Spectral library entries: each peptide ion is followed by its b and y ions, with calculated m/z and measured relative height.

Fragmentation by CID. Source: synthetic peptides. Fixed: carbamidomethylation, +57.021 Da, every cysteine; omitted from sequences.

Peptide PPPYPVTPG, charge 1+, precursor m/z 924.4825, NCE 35
(274.140;2) "y3+",
(455.229;30) "b4+",
(470.261;18) "y5+",
(552.282;3) "b5+",
(633.324;3) "y6+",
(651.350;13) "b6+",
(730.377;31) "y7+",
(752.398;58) "b7+",
(827.430;100) "y8+",
(849.451;46) "b8+"

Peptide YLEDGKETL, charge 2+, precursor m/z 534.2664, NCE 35
(233.150;3) "y2+",
(277.155;42) "b2+",
(406.197;11) "b3+",
(452.735;1) "y8++",
(468.719;13) "b8++",
(490.287;1) "y4+",
(521.224;8) "b4+",
(547.309;11) "y5+",
(578.246;1) "b5+",
(662.336;27) "y6+",
(706.341;2) "b6+",
(791.378;100) "y7+",
(835.383;6) "b7+",
(904.462;5) "y8+",
(936.431;12) "b8+"

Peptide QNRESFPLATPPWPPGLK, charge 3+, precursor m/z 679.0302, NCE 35
(243.109;3) "b2+",
(317.218;2) "y3+",
(349.205;3) "y6++",
(381.680;2) "b6++",
(397.732;6) "y7++",
(414.271;3) "y4+",
(430.206;3) "b7++",
(446.258;74) "y8++",
(486.749;8) "b8++",
(496.782;11) "y9++",
(511.324;12) "y5+",
(522.267;20) "b9++",
(528.253;8) "b4+",
(532.300;5) "y10++",
(572.791;59) "b10++",
(588.842;11) "y11++",
(615.284;12) "b5+",
(621.317;12) "b11++",
(637.369;20) "y12++",
(669.844;100) "b12++",
(697.403;6) "y6+",
(710.903;8) "y13++",
(754.419;11) "y14++",
(762.353;21) "b6+",
(794.456;39) "y7+",
(811.410;14) "b14++",
(818.940;8) "y15++",
(859.406;3) "b7+",
(859.936;6) "b15++",
(888.447;11) "b16++",
(891.509;44) "y8+",
(896.991;17) "y16++",
(944.989;14) "b17++",
(954.012;3) "y17++",
(972.490;6) "b8+",
(992.556;11) "y9+",
(1043.527;8) "b9+",
(1063.594;5) "y10+",
(1144.575;21) "b10+"

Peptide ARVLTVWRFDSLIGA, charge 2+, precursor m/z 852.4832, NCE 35
(440.298;2) "b4+",
(491.801;5) "b8++",
(541.346;3) "b5+",
(565.335;3) "b9++",
(622.849;100) "b10++",
(632.838;1) "y11++",
(640.414;10) "b6+",
(666.365;10) "b11++",
(689.380;1) "y12++",
(722.372;11) "y7+",
(779.449;15) "b13++",
(807.959;30) "b14++",
(816.965;23) "y14++",
(826.493;9) "b7+",
(878.473;2) "y8+",
(982.594;2) "b8+",
(1064.552;5) "y9+",
(1163.621;3) "y10+",
(1264.668;3) "y11+",
(1377.753;4) "y12+",
(1476.821;7) "y13+"

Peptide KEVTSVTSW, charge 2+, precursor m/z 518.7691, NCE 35
(205.097;63) "y1+",
(258.145;2) "b2+",
(292.129;46) "y2+",
(357.213;26) "b3+",
(393.177;43) "y3+",
(416.724;11) "b8++",
(458.261;21) "b4+",
(492.245;14) "y4+",
(545.293;12) "b5+",
(579.277;16) "y5+",
(644.361;69) "b6+",
(680.325;21) "y6+",
(745.409;58) "b7+",
(779.393;3) "y7+",
(832.441;100) "b8+"

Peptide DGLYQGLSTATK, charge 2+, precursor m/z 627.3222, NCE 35
(248.160;6) "y2+",
(286.140;45) "b3+",
(319.198;6) "y3+",
(339.195;2) "y7++",
(403.224;5) "y8++",
(420.245;20) "y4+",
(449.203;26) "b4+",
(484.756;35) "y9++",
(507.277;47) "y5+",
(541.298;22) "y10++",
(569.809;20) "y11++",
(577.262;33) "b5+",
(620.361;11) "y6+",
(634.283;2) "b6+",
(677.383;100) "y7+",
(747.367;27) "b7+",
(805.441;79) "y8+",
(834.399;12) "b8+",
(935.447;3) "b9+",
(968.505;80) "y9+",
(1006.484;4) "b10+",
(1107.532;18) "b11+"

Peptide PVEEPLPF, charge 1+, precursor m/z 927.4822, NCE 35
(263.139;10) "y2+",
(326.171;6) "b3+",
(376.223;2) "y3+",
(455.214;33) "b4+",
(473.276;28) "y4+",
(552.266;9) "b5+",
(602.318;4) "y5+",
(665.350;100) "b6+",
(731.361;2) "y6+",
(762.403;16) "b7+",
(830.429;1) "y7+"

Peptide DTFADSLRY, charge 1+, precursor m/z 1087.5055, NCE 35
(435.187;1) "b4+",
(451.266;1) "y3+",
(538.298;47) "y4+",
(637.246;2) "b6+",
(653.325;2) "y5+",
(724.362;1) "y6+",
(750.330;1) "b7+",
(871.431;3) "y7+",
(906.432;14) "b8+",
(972.479;100) "y8+"